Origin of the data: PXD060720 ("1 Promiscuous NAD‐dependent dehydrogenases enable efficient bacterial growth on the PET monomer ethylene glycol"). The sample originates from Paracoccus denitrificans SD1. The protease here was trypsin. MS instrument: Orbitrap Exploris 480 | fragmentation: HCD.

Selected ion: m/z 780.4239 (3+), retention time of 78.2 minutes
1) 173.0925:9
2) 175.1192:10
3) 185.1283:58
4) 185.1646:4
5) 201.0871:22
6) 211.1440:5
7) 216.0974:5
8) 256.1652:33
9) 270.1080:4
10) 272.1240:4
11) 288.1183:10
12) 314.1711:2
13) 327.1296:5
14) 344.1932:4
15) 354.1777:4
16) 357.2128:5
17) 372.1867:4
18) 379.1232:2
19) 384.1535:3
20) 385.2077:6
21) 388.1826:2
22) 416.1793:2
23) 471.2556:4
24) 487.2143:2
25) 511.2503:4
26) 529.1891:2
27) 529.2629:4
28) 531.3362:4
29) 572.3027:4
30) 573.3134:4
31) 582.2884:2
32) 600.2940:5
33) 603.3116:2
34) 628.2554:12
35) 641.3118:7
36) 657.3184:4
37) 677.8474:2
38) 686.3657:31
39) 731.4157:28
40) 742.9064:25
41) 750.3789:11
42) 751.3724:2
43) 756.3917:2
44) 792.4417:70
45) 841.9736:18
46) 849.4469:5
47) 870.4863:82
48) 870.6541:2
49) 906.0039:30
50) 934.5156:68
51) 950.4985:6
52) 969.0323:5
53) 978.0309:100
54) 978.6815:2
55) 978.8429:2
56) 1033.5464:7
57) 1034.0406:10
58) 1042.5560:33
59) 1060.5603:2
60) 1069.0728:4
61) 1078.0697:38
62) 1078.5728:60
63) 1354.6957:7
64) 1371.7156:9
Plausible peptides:
- ALAESGAGVVLPESVLDAESLRR [99%]
Mods: none; Molecular formula: C100H171N29O35; Explained intensity: 90%; Bond coverage: 14 of 22; Protein match: UDP-N-acetylglucosamine--N-acetylmuramyl-(pentapeptide) pyrophosphoryl-undecaprenol N-acetylglucosamine transferase (murG, A1BAL5); Protein positions: 300-322; Taxon: Paracoccus denitrificans; Neutral mass: 2338.250 Da
Peak identities: 978.0309 -> y19++; 870.4863 -> y16++; 792.4417 -> y14++; 934.5156 -> y18++; 1078.5728 -> y21++ isotope; 185.1283 -> b2; 1078.0697 -> y21++; 256.1652 -> b3; 1042.5560 -> y20++; 686.3657 -> y12++; 906.0039 -> y17++; 731.4157 -> y6; 742.9064 -> y13++; 201.0871 -> AE internal; 841.9736 -> y15++; 1034.0406 -> y20-NH3++; 175.1192 -> y1; 288.1183 -> AES internal; 1371.7156 -> y12; 173.0925 -> AE-CO internal; 1354.6957 -> y12-NH3; 641.3118 -> PESVLD internal; 1033.5464 -> y20-H2O++; 385.2077 -> b4; 969.0323 -> y19-H2O++; 357.2128 -> a4; 600.2940 -> b7; 211.1440 -> LP internal; 216.0974 -> SGA internal; 573.3134 -> y10++; 1069.0728 -> y21-H2O++; 511.2503 -> b6-H2O; 270.1080 -> AES-H2O internal; 531.3362 -> y4; 529.2629 -> b6; 657.3184 -> b8; 572.3027 -> a7; 582.2884 -> b7-H2O; 677.8474 -> y12-NH3++; 756.3917 -> b9; 314.1711 -> LAE internal